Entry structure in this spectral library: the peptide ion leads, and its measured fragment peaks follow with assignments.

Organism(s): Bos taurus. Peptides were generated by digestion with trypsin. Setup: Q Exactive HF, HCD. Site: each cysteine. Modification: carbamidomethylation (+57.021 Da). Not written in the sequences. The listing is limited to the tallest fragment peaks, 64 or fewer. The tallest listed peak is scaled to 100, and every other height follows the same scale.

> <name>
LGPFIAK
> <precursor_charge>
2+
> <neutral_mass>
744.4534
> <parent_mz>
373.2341
#mz;Rel. Int.;assignment
143.081;5.06;
143.094;100.00;
143.117;5.10;a2
145.049;4.50;
147.113;24.38;y1
155.119;2.69;
156.101;11.78;
170.117;4.16;
171.112;5.99;b2
175.119;4.83;
177.101;6.05;
183.150;9.74;
197.128;4.74;
199.180;9.17;
201.123;2.94;y2-NH3
211.144;8.11;
216.452;7.03;
216.478;20.04;
217.134;6.17;
218.151;7.40;y2
227.138;4.85;
227.176;10.24;
237.134;5.20;
244.166;15.89;
245.126;4.69;
245.149;9.33;
250.154;11.60;b3-H2O
250.656;21.95;
260.103;3.62;
260.196;8.89;
265.159;7.13;
265.661;17.24;
270.976;2.56;
285.009;15.33;
287.007;18.12;
288.181;19.17;y5^2
302.149;6.09;
303.975;5.01;
310.177;11.01;
317.126;2.53;
324.229;5.36;
331.196;3.05;
331.235;5.61;y3
350.220;10.44;
355.070;38.11;
356.067;11.22;
357.066;23.45;
358.210;4.73;
364.227;2.71;p-H2O^2
365.649;2.86;
423.257;6.27;
429.248;3.40;
458.277;2.66;
463.301;5.17;
478.301;10.15;y4
486.274;2.53;
489.283;5.71;
536.345;5.31;
541.298;4.77;
575.354;13.12;y5
631.360;2.63;
632.376;23.44;y6
633.371;8.07;
649.424;7.45;
Estimated confidence: confident, 98%

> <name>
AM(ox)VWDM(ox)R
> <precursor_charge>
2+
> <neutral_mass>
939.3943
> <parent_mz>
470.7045
#mz;Rel. Int.;assignment
147.113;14.91;
155.081;8.16;b2-CH4SO
158.093;45.69;y1-NH3
168.138;12.19;
175.119;100.00;y1
185.165;16.40;
186.123;9.74;
196.145;5.89;
197.129;9.05;
201.123;74.67;
202.053;12.87;
204.133;5.57;
211.119;4.21;
212.103;3.67;
213.032;6.01;
213.159;5.93;
214.155;12.36;
215.990;59.99;
219.080;19.48;b2
224.139;5.19;
229.127;58.25;
230.122;5.07;
242.150;9.93;
244.166;4.38;
246.146;15.78;
249.159;8.48;
258.107;5.76;
258.155;9.29;y2-CH4SO
268.166;5.69;
270.144;5.72;
283.105;7.02;
296.160;10.50;
303.973;8.79;
304.013;7.75;
318.147;6.16;b3
322.152;11.30;y2
339.165;7.74;
357.176;44.37;
364.208;13.18;
383.228;6.26;
400.266;4.38;
410.248;8.19;
423.162;3.56;
428.249;7.16;
445.656;3.92;
452.261;12.02;
453.246;23.29;
478.000;3.94;
517.298;25.21;
559.263;10.01;y4-CH4SO
623.261;17.19;y4
628.338;5.65;
629.343;10.48;
630.378;14.96;
644.347;4.28;
658.340;23.38;
659.333;4.60;
662.351;5.88;
698.362;4.28;
715.433;6.62;
722.327;17.60;y5
727.409;5.58;
820.134;4.09;
826.417;5.71;
Estimated confidence: probable, 95%

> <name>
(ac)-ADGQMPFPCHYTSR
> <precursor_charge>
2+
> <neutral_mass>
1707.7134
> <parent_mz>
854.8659
#mz;Rel. Int.;assignment
175.119;9.72;y1
186.087;14.25;
195.112;11.92;
199.108;14.48;
215.139;8.54;
217.132;9.58;
227.103;20.35;
229.081;14.92;b2
283.104;11.47;
286.104;24.66;b3
301.113;38.50;int DGQ
303.129;11.69;
303.974;26.68;
324.156;7.91;
396.150;12.15;b4-H2O
414.161;42.92;b4
441.197;19.31;
458.236;21.28;
460.704;18.66;y7^2
488.246;16.27;
518.261;23.00;
526.254;10.90;y4
541.259;13.45;
545.200;18.82;b5
582.767;25.20;y9^2
648.284;10.72;y10^2
661.838;48.71;
662.335;49.61;
663.325;9.25;y5
689.117;12.96;
698.352;12.96;
698.690;55.18;
699.020;41.48;
699.355;16.21;
710.356;29.88;
732.379;9.92;
733.370;10.41;
741.328;12.19;
755.365;10.11;
758.885;93.12;
761.422;9.38;
761.927;26.34;
762.438;8.52;
801.410;21.84;
805.446;10.35;
809.448;19.85;
920.403;58.01;y7
933.990;8.44;
934.487;14.79;
935.968;9.05;
936.455;16.24;
999.507;42.97;
1010.481;13.23;
1015.480;14.33;
1028.504;16.91;
1046.518;22.99;
1067.475;10.73;y8
1079.478;25.66;
1164.532;100.00;y9
1225.608;32.13;
1295.564;15.83;y10
1322.662;41.21;
1419.713;8.33;
1420.744;8.73;
Estimated confidence: confident, 99%

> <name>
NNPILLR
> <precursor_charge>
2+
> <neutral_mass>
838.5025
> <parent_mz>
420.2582
#mz;Rel. Int.;assignment
147.055;14.40;
147.113;17.53;
148.063;27.20;
149.023;48.12;
149.071;27.10;
169.060;16.66;
172.107;8.34;
175.119;29.17;y1
183.149;36.28;
184.072;25.49;
186.087;39.97;
193.301;8.90;
193.464;9.47;
195.040;15.27;
208.652;24.13;
211.144;14.32;
212.066;22.55;b2-NH3
217.133;23.77;
229.092;23.36;b2
233.127;9.36;
245.129;12.23;
255.145;12.32;
283.140;83.01;
288.203;39.97;y2
303.213;14.66;
303.985;38.99;
306.215;25.73;y5^2
319.175;12.32;
346.211;31.98;
365.535;22.23;
365.868;20.83;
371.213;82.42;
371.546;41.70;
371.875;14.37;
375.056;31.81;
396.227;16.35;
401.286;32.86;y3
403.230;23.97;
415.245;14.64;
416.241;11.95;
416.298;100.00;
430.207;25.66;
470.277;13.62;
470.764;22.45;
499.278;11.85;
505.718;10.19;
507.788;42.21;
510.271;14.98;
514.371;21.95;y4
525.752;46.92;
531.320;42.26;
556.317;63.33;
582.293;51.42;
602.362;36.69;
611.424;95.41;y5
657.333;12.41;
690.108;13.42;
699.376;18.53;
716.404;51.17;
829.491;49.02;
Estimated confidence: confident, 99%